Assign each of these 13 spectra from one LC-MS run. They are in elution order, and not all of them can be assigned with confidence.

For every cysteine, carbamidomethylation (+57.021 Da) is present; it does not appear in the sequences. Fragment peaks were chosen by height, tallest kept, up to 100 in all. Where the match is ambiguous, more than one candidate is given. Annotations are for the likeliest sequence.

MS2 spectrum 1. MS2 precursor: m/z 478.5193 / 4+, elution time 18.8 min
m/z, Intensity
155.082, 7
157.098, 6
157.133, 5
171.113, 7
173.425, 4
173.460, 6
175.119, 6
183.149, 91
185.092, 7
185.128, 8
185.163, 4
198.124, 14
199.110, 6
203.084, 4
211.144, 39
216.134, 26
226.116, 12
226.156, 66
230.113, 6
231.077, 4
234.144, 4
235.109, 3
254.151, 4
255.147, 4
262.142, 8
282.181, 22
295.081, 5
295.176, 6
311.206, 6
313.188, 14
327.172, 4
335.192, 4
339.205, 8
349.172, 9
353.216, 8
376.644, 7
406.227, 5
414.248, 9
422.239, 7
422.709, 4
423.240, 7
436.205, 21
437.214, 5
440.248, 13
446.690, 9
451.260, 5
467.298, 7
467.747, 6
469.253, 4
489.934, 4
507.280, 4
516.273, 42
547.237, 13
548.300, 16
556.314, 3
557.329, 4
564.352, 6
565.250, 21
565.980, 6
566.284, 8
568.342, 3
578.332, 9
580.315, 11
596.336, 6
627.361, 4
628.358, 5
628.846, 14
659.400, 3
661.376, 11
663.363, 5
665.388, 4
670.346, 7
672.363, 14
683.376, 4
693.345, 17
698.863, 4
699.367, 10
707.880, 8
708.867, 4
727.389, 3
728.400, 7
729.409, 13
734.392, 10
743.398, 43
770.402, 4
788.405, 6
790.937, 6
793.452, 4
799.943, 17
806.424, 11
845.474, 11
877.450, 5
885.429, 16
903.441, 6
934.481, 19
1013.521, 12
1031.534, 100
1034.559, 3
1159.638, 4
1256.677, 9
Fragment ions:
262.142: y2
349.172: y3
436.205: y4
565.250: y5
693.345: y6
806.424: y7
877.450: y8
934.481: y9
467.747: y9 2+
1031.534: y10
516.273: y10 2+
1159.638: y11
580.315: y11 2+
1256.677: y12
628.846: y12 2+
672.363: y13 2+
707.880: y14 2+
743.398: y15 2+
799.943: y16 2+
565.980: y17 3+
216.134: b2
313.188: b3
157.098: b3 2+
568.342: b6
547.237: y5-H2O
788.405: y7-H2O
1013.521: y10-H2O
663.363: y13-H2O 2+
699.367: y14-NH3 2+
734.392: y15-H2O 2+
790.937: y16-H2O 2+
198.124: b2-H2O
199.110: b2-NH3
295.176: b3-H2O
665.388: b14-NH3 2+
155.082: internal PG
157.133: internal LA-CO
183.149: internal PL-CO
185.092: internal SP
185.128: internal LA
211.144: internal PL
226.156: internal KP
230.113: internal AAS
282.181: internal PLA
339.205: internal PGAL
353.216: internal PLAA
440.248: internal PLAAS
467.298: internal PGALK
564.352: internal PKPGAL
596.336: internal PGALKE
Peptide call: SKPLAASPKPGALKESSDK 99%
Mods: none | Calculated monoisotopic mass: 1910.0473 Da | Bonds covered: 16 of 18 | Species: Mus musculus | Precursor neutral mass: 1910.048 Da

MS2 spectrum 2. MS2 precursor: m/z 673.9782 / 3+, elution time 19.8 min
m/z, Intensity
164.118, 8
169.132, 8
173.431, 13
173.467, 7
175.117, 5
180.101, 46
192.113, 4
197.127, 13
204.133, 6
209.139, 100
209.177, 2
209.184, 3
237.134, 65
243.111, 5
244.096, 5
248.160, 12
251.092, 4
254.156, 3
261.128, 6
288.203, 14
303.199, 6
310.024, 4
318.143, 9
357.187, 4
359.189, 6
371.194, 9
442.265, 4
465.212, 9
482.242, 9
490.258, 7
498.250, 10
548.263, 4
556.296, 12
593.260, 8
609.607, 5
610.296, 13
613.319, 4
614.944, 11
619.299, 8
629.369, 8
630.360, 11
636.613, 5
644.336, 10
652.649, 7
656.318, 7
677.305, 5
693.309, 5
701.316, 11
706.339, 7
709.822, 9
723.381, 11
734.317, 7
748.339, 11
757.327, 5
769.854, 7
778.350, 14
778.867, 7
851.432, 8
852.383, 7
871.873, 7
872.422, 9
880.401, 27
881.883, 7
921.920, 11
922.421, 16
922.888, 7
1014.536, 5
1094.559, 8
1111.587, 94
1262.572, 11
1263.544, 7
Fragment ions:
248.160: y2
490.258: y4
619.299: y5
748.339: y6
1262.572: y12
709.822: y13 2+
778.350: y14 2+
880.401: y16 2+
261.128: b2
318.143: b3
465.212: b4
701.316: b13 2+
359.189: y3-NH3
180.101: y3-NH3 2+
769.854: y14-NH3 2+
871.873: y16-NH3 2+
197.127: b2-CH4SO
243.111: b2-H2O
757.327: b14-NH3 2+
498.250: internal GFHR
Peptide call: IM[+15.9949]GFHRPGSGSEEENQTK 99%
Mods: oxidation on M2 | Calculated monoisotopic mass: 2018.9116 Da | Bonds covered: 9 of 17 | Species: Mus musculus | Precursor neutral mass: 2018.913 Da

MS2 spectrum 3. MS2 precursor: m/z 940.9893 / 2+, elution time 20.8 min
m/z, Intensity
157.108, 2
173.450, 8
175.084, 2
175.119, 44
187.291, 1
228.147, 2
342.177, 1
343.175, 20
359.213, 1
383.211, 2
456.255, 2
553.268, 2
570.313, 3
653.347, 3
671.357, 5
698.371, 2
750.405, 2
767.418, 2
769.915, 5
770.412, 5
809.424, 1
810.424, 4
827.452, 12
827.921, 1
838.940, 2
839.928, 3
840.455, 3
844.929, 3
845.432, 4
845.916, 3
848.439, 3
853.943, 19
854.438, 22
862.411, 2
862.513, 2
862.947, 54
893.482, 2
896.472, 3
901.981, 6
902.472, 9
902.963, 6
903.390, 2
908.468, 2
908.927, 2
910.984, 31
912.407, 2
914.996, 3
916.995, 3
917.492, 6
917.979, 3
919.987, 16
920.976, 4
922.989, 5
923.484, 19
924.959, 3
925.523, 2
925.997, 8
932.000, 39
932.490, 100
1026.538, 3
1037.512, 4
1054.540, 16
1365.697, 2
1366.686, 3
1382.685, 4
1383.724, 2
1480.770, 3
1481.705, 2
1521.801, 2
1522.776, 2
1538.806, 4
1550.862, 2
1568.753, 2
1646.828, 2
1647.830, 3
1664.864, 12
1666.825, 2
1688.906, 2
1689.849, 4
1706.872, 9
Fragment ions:
175.119: y1
827.452: y7
1538.806: y14
769.915: y14 2+
862.947: y16 2+
228.147: b2
343.175: b3
456.255: b4
570.313: b5
698.371: b6
1054.540: b10
1366.686: b13
1706.872: b16
853.943: b16 2+
157.108: y1-H2O
809.424: y7-H2O
810.424: y7-NH3
1521.801: y14-NH3
854.438: y16-NH3 2+
553.268: b5-NH3
908.468: b9-NH3
1037.512: b10-NH3
1689.849: b16-NH3
844.929: b16-H2O 2+
845.432: b16-NH3 2+
1026.538: a10
932.000: prec-H2O 2+
932.490: prec-NH3 2+
653.347: internal PQSPSR
770.412: y14 2+ M+1
Peptide call: RADLNQGIGEPQSPSRR 99%
Mods: none | Calculated monoisotopic mass: 1879.9613 Da | Bonds covered: 9 of 16 | Species: Mus musculus | Precursor neutral mass: 1879.964 Da

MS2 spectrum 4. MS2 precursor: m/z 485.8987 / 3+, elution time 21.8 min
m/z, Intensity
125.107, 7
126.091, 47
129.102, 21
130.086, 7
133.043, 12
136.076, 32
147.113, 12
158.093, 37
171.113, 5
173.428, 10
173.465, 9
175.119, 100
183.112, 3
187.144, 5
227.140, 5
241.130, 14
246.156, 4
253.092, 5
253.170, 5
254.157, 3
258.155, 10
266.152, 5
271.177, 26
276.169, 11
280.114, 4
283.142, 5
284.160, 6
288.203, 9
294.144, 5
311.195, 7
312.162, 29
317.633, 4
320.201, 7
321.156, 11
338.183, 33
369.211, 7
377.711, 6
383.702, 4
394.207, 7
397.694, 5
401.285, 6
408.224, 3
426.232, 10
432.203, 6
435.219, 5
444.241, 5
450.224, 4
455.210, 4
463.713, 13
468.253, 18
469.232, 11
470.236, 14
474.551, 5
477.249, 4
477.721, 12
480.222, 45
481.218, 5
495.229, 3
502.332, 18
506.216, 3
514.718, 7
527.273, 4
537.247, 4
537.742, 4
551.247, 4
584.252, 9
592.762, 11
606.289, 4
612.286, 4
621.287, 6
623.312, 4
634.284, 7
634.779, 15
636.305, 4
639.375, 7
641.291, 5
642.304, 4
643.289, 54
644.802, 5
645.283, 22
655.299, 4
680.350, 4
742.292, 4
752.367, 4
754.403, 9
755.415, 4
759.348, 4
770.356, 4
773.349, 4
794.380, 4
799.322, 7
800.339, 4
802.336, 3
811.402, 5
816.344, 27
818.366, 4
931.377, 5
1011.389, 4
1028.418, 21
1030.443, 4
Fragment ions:
175.119: y1
338.183: y2
645.283: y4
816.344: y6
931.377: y7
1028.418: y8
514.718: y8 2+
592.762: y9 2+
643.289: y10 2+
171.113: b1
811.402: b7
641.291: b10 2+
158.093: y1-NH3
321.156: y2-NH3
742.292: y5-NH3
799.322: y6-NH3
1011.389: y8-NH3
584.252: y9-NH3 2+
634.284: y10-H2O 2+
634.779: y10-NH3 2+
254.157: b4-H2O 2+
623.312: b5-NH3
312.162: b5-NH3 2+
794.380: b7-NH3
397.694: b7-NH3 2+
551.247: b9-NH3 2+
480.222: prec-NH3 3+
258.155: internal TR
470.236: internal TRPD
133.043: Imm-C(cam)
136.076: Imm-Y
Peptide call: [+42.0106]-KTRPDGNCFYR 85%; or K[+42.0106]TRPDGNCFYR 10%
These differ only in where the modification sits.
Mods: acetylation on the N-terminus | Calculated monoisotopic mass: 1454.6725 Da | Bonds covered: 8 of 10 | Species: Mus musculus | Precursor neutral mass: 1454.674 Da

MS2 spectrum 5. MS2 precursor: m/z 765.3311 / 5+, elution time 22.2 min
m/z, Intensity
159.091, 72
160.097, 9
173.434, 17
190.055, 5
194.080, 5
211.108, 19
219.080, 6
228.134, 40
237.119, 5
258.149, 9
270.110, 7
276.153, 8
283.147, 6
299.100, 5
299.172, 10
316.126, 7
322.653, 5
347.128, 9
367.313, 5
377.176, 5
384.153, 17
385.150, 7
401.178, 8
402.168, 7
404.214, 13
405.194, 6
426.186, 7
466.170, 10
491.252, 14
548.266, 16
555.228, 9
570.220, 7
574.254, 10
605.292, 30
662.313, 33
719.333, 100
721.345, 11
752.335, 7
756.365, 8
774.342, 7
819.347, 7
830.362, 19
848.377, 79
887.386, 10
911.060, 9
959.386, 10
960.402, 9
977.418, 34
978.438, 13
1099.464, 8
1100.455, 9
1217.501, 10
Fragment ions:
276.153: y2
404.214: y4
491.252: y5
548.266: y6
605.292: y7
662.313: y8
719.333: y9
848.377: y10
977.418: y11
228.134: b2
299.172: b3
887.386: b23 3+
258.149: y2-H2O
237.119: y5-H2O 2+
322.653: y8-H2O 2+
830.362: y10-H2O
960.402: y11-NH3
211.108: b2-NH3
756.365: b7-H2O
219.080: internal AM[+15.9949]
270.110: internal DPG
384.153: internal PGDN
401.178: internal RED
159.091: Imm-W
Peptide call: VQAM[+15.9949]QISEKEDDDNEKREDPGDNWEEGGGGSGAEK 90%
Mods: oxidation on M4 | Calculated monoisotopic mass: 3821.6195 Da | Bonds covered: 12 of 34 | Species: Mus musculus | Precursor neutral mass: 3821.619 Da

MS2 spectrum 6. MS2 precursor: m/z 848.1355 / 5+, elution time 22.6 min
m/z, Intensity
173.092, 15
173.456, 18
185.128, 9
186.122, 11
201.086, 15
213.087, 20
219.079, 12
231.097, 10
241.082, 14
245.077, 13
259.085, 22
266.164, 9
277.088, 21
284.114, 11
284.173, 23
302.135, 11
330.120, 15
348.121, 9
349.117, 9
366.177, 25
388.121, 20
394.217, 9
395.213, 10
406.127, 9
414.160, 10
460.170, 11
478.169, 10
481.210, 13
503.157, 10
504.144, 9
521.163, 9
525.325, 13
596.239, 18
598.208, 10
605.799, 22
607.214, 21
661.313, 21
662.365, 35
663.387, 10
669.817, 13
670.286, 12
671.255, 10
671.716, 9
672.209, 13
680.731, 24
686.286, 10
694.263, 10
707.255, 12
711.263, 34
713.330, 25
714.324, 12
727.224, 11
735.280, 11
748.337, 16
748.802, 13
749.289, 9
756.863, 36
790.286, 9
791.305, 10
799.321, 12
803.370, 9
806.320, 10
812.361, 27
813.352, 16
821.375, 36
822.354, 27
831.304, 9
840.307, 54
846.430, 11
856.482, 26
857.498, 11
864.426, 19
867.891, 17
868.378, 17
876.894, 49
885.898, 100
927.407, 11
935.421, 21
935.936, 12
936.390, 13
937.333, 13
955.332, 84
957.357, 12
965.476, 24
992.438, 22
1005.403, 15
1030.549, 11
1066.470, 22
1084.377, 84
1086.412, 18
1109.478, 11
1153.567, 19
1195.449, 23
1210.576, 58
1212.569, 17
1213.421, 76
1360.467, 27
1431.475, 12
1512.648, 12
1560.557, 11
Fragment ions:
284.173: y2
525.325: y4
662.365: y5
864.426: y7
965.476: y8
1153.567: y10
1210.576: y11
605.799: y11 2+
669.817: y12 2+
713.330: y13 2+
756.863: y14 2+
821.375: y15 2+
885.898: y16 2+
935.421: y17 2+
992.438: y18 2+
1109.478: y20 2+
1512.648: y28 2+
366.177: b3
481.210: b4
596.239: b5
711.263: b6
840.307: b7
955.332: b8
478.169: b8 2+
1084.377: b9
1213.421: b10
607.214: b10 2+
1360.467: b11
680.731: b11 2+
1431.475: b12
1560.557: b13
831.304: b14 2+
266.164: y2-H2O
395.213: y3-NH3
846.430: y7-H2O
661.313: y12-NH3 2+
748.337: y14-NH3 2+
812.361: y15-H2O 2+
876.894: y16-H2O 2+
937.333: b8-H2O
598.208: b10-H2O 2+
671.716: b11-H2O 2+
707.255: b12-H2O 2+
173.092: internal TA
213.087: internal ET-H2O
219.079: internal M[+15.9949]A
231.097: internal ET
245.077: internal DE
277.088: internal EM[+15.9949]
302.135: internal AET
348.121: internal EM[+15.9949]A
349.117: internal SM[+15.9949]N
388.121: internal EEM[+15.9949]-H2O
406.127: internal EEM[+15.9949]
Peptide call: DLHDDDEDEEM[+15.9949]AETADGDSM[+15.9949]NVEESSQGSTTSDHLQHK 99%
Mods: oxidation on M11 and oxidation on M20 | Calculated monoisotopic mass: 4235.6411 Da | Bonds covered: 27 of 37 | Precursor neutral mass: 4235.641 Da

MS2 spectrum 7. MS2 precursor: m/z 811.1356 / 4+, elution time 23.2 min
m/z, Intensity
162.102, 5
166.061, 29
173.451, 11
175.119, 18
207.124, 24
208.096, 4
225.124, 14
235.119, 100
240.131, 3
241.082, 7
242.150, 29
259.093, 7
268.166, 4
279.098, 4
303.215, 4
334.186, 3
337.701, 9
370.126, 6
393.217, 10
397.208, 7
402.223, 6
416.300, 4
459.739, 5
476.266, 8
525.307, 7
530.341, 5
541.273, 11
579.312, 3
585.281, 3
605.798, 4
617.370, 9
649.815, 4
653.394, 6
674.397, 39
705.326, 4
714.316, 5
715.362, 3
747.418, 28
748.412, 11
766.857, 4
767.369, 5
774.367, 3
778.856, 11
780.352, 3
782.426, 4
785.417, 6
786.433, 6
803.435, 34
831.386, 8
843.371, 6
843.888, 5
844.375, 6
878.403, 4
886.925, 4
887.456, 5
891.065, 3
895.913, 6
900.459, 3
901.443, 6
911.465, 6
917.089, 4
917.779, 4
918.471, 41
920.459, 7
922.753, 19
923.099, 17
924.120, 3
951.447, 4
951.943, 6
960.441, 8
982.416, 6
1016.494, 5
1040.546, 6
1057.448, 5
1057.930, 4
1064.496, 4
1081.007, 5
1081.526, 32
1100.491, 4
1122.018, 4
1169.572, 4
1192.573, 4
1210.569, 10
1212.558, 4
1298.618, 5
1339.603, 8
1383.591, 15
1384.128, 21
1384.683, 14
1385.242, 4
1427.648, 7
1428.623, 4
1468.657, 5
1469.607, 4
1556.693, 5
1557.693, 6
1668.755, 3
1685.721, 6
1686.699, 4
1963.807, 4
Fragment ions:
175.119: y1
303.215: y2
416.300: y3
530.341: y4
617.370: y5
674.397: y6
337.701: y6 2+
803.435: y7
402.223: y7 2+
918.471: y8
459.739: y8 2+
1081.526: y9
541.273: y9 2+
1210.569: y10
605.798: y10 2+
1339.603: y11
1468.657: y12
1057.448: y17 2+
922.753: y23 3+
242.150: b2
476.266: b4
334.186: b9 3+
951.943: b16 2+
1016.494: b17 2+
1081.007: b18 2+
785.417: y7-H2O
393.217: y7-H2O 2+
900.459: y8-H2O
901.443: y8-NH3
1064.496: y9-NH3
1192.573: y10-H2O
225.124: b2-NH3
207.124: internal PH-CO
235.119: internal PH
241.082: internal EE-H2O
259.093: internal EE
268.166: internal PGL
279.098: internal YD
397.208: internal PGLE
525.307: internal PGLEK
Peptide call: LQPHPGLEKKEEEEEEEEYDEGSNLKR 99%
Mods: none | Calculated monoisotopic mass: 3240.5059 Da | Bonds covered: 16 of 26 | Species: Mus musculus | Precursor neutral mass: 3240.513 Da

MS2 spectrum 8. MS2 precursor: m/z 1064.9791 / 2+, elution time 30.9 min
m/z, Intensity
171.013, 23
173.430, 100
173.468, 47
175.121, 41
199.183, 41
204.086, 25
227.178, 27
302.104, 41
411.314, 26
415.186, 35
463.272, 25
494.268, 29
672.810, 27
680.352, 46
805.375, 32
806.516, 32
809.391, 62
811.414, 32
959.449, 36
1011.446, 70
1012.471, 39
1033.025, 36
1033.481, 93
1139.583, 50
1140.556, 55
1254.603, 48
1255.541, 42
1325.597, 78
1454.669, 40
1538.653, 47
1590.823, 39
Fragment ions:
175.121: y1
494.268: y4
680.352: y5
809.391: y6
1011.446: y8
1325.597: y11
1454.669: y12
227.178: b2
199.183: a2
Peptide call: LLDDAM[+15.9949]EADKSDEWFATR 90%
Mods: oxidation on M6 | Calculated monoisotopic mass: 2127.9419 Da | Bonds covered: 8 of 17 | Species: Mus musculus | Precursor neutral mass: 2127.944 Da

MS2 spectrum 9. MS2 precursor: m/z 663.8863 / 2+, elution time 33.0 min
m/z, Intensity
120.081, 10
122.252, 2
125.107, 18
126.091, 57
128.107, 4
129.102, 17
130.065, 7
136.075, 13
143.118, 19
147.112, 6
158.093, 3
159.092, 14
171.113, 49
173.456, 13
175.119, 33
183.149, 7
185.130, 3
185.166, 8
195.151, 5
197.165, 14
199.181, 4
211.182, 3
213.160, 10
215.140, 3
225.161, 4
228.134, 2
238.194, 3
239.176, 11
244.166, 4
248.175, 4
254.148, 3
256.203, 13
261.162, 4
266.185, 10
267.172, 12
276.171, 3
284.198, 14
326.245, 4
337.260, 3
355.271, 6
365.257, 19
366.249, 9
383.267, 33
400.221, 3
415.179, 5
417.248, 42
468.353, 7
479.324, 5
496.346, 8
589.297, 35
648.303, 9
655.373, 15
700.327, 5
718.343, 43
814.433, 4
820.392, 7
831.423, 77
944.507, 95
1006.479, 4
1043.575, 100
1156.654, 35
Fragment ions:
175.119: y1
417.248: y3
589.297: y5
718.343: y6
831.423: y7
944.507: y8
1043.575: y9
1156.654: y10
171.113: b1
284.198: b2
383.267: b3
496.346: b4
158.093: y1-NH3
400.221: y3-NH3
700.327: y6-H2O
266.185: b2-H2O
267.172: b2-NH3
365.257: b3-H2O
479.324: b4-NH3
143.118: a1
256.203: a2
355.271: a3
468.353: a4
655.373: prec-NH3 2+
185.166: internal LV-CO
213.160: internal LV
326.245: internal LVI
Peptide call: [+42.0106]-KLVIIEGDLER 80%; or K[+42.0106]LVIIEGDLER 15%
These differ only in where the modification sits.
Precursor neutral mass: 1325.758 Da

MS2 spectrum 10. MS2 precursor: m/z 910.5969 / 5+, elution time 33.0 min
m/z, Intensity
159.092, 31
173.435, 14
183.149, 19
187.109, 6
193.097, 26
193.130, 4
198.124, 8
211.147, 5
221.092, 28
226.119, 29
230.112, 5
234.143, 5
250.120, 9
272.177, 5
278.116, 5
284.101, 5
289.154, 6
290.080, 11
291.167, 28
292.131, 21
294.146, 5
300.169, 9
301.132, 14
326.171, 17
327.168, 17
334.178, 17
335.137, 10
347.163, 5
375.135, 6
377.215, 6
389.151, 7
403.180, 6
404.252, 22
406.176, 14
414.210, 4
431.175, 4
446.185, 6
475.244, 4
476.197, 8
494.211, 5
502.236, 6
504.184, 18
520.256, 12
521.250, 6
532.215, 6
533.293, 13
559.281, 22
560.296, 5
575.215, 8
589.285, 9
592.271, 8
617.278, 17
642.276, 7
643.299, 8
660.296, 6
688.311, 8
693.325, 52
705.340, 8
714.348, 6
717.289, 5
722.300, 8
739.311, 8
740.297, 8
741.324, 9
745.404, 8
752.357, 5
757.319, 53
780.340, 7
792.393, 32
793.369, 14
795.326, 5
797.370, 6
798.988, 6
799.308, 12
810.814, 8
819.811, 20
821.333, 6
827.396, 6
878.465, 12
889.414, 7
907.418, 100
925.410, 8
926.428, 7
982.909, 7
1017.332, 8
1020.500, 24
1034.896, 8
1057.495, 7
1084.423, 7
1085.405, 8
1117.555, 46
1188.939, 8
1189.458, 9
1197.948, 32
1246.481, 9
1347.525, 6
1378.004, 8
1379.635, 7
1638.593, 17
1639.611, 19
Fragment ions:
234.143: y2
291.167: y3
404.252: y4
533.293: y5
693.325: y6
347.163: y6 2+
792.393: y7
907.418: y8
1020.500: y9
1117.555: y10
559.281: y10 2+
221.092: b2
334.178: b3
520.256: b4
797.370: b6
925.410: b8
889.414: y8-H2O
617.278: b5-NH3
780.340: b6-NH3
193.097: a2
198.124: internal PQ-CO
226.119: internal PQ
230.112: internal QT
250.120: internal NY-CO
272.177: internal IW-CO
278.116: internal NY
290.080: internal CE
292.131: internal YGA
300.169: internal IW
301.132: internal WN
326.171: internal DPI
327.168: internal PQT
335.137: internal NYG
375.135: internal DVC
389.151: internal VCE
414.210: internal IWN
502.236: internal VCEI
757.319: internal PQTWED
159.092: Imm-W
Peptide call: GYIWNYGAIPQTWEDPGHSDKHTGCCGDNDPIDVCEIGSK 90%
Mods: only the fixed ones | Calculated monoisotopic mass: 4547.9481 Da | Bonds covered: 14 of 39 | Species: Mus musculus | Precursor neutral mass: 4547.948 Da

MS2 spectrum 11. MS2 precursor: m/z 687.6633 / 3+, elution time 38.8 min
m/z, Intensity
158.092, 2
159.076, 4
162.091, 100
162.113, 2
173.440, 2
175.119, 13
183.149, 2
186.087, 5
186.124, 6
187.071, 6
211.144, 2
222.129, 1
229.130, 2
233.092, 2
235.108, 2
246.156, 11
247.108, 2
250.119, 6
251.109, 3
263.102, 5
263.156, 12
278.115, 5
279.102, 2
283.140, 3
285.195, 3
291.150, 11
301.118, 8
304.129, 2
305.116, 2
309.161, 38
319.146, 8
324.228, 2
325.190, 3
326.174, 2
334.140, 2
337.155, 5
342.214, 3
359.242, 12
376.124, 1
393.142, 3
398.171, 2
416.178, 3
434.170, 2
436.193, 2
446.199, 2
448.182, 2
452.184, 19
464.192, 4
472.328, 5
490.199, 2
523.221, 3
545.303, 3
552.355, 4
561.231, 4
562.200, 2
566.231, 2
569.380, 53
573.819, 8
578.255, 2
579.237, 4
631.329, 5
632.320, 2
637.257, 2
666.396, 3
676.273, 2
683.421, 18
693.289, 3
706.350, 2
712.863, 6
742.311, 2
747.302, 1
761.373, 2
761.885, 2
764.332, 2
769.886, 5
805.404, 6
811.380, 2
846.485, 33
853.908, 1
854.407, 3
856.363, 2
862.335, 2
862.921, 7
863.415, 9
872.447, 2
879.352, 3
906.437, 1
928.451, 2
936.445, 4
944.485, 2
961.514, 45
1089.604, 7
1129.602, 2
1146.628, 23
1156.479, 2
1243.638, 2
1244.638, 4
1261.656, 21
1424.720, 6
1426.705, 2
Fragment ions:
175.119: y1
246.156: y2
359.242: y3
472.328: y4
569.380: y5
285.195: y5 2+
683.421: y6
342.214: y6 2+
846.485: y7
961.514: y8
1089.604: y9
545.303: y9 2+
1146.628: y10
573.819: y10 2+
1261.656: y11
631.329: y11 2+
1424.720: y12
712.863: y12 2+
769.886: y13 2+
805.404: y14 2+
862.921: y15 2+
936.445: y16 2+
337.155: b2
452.184: b3
523.221: b4
637.257: b5
158.092: y1-NH3
229.130: y2-NH3
552.355: y5-NH3
666.396: y6-NH3
944.485: y8-NH3
1129.602: y10-NH3
1243.638: y11-H2O
1244.638: y11-NH3
761.373: y13-NH3 2+
853.908: y15-H2O 2+
854.407: y15-NH3 2+
319.146: b2-H2O
434.170: b3-H2O
162.091: a1
309.161: a2
159.076: internal DA-CO
183.149: internal PL-CO
186.087: internal AN
186.124: internal GK
187.071: internal DA
211.144: internal PL
235.108: internal FD-CO
250.119: internal NY-CO
263.102: internal FD
278.115: internal NY
324.228: internal PLL
325.190: internal NPL
334.140: internal FDA
393.142: internal NYD
416.178: internal DGKD
448.182: internal FDAN
863.415: y15 2+ M+1
Peptide call: [+42.0106]-FFDANYDGKDYNPLLAR 99%
Mods: acetylation on the N-terminus | Calculated monoisotopic mass: 2059.9640 Da | Bonds covered: 16 of 16 | Species: Mus musculus | Precursor neutral mass: 2059.968 Da

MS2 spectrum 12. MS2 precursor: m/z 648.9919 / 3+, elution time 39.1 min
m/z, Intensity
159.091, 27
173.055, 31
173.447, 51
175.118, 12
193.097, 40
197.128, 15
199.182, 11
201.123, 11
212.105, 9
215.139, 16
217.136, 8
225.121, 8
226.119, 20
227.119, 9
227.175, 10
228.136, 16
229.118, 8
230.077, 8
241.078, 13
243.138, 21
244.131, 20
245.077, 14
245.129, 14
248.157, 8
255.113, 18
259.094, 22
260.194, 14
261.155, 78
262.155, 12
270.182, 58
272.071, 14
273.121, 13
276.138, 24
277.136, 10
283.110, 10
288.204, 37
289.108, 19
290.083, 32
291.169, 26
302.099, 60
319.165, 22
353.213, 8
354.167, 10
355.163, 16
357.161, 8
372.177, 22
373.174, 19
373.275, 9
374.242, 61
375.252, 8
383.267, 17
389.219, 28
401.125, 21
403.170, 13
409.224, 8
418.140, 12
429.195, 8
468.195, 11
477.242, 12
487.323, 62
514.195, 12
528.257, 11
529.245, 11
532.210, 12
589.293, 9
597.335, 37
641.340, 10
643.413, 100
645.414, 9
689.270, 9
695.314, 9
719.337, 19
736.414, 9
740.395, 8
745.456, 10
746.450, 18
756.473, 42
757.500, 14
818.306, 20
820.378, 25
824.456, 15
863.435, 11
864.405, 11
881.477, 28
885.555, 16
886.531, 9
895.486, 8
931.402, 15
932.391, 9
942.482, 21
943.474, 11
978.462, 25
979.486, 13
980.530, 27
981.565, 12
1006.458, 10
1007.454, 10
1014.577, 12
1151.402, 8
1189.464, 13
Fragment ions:
261.155: y2
374.242: y3
487.323: y4
643.413: y6
885.555: y8
1014.577: y9
173.055: b2
302.099: b3
818.306: b7
1189.464: b10
244.131: y2-NH3
270.182: internal LGV
354.167: internal EIE-H2O
372.177: internal EIE
383.267: internal LGVI
418.140: internal QCE
429.195: internal EELG
532.210: internal CEIE
Peptide call: GDEVQCEIEELGVIINK 99%
Mods: only the fixed ones | Calculated monoisotopic mass: 1943.9510 Da | Bonds covered: 10 of 16 | Species: Mus musculus | Precursor neutral mass: 1943.954 Da

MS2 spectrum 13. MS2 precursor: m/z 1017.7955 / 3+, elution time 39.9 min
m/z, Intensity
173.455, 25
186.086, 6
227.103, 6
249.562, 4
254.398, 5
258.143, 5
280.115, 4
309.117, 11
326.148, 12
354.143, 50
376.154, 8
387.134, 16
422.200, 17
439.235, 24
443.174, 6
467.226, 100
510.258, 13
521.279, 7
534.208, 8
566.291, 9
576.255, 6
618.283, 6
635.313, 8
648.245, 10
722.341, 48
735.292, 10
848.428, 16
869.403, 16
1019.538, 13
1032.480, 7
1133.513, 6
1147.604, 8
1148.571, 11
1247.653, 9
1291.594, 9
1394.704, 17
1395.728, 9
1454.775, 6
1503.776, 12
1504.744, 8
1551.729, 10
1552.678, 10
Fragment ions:
510.258: y4
722.341: y6
869.403: y7
1032.480: y8
1133.513: y9
1291.594: y11
1551.729: y13
354.143: b4
467.226: b5
566.291: b6
258.143: y2-H2O
635.313: b7-H2O
326.148: a4
439.235: a5
227.103: internal PE
376.154: internal PDY
387.134: internal PEC
534.208: internal PECF
648.245: internal PECFN
Peptide call: [-17.0265]-QGANIVSLPECFNSPYGTTYFPDYAEK 90%
Mods: cyclisation to pyroglutamate on the N-terminus | Calculated monoisotopic mass: 3050.3644 Da | Bonds covered: 10 of 26 | Species: Mus musculus | Precursor neutral mass: 3050.365 Da

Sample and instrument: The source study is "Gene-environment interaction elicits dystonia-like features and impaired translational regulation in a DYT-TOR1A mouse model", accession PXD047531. The analysed material came from Mus musculus. Experimental condition: material: cerebral cortex; treatment: naive (no nerve injury); fraction: 5. Digested with trypsin. Spectra were recorded on Orbitrap Fusion using HCD fragmentation.